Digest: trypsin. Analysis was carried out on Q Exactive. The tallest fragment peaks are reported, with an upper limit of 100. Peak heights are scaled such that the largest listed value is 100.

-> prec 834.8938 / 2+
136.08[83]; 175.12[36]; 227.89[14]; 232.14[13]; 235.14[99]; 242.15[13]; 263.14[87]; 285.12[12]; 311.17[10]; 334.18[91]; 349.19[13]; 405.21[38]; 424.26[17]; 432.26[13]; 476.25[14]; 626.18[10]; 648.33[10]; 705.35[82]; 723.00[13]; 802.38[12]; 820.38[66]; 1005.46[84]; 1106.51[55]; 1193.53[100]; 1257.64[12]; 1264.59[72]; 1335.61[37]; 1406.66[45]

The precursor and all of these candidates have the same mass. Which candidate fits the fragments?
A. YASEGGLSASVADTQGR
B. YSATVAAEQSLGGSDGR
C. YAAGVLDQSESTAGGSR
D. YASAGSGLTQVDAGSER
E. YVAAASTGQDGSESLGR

Selected: E, YVAAASTGQDGSESLGR. A count of matched b and y ions gives 2 for A, 3 for B, 1 for C, 1 for D and 16 for E.

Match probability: 0.99
Marked peaks: 175.12 [y1] | 232.14 [y2] | 432.26 [y4] | 648.33 [y6] | 705.35 [y7] | 820.38 [y8] | 1005.46 [y10] | 1106.51 [y11] | 1193.53 [y12] | 1264.59 [y13] | 1335.61 [y14] | 1406.66 [y15] | 263.14 [b2] | 334.18 [b3] | 405.21 [b4] | 476.25 [b5] | 802.38 [y8-H2O] | 235.14 [a2] | 242.15 [VAA internal] | 136.08 [Y immonium]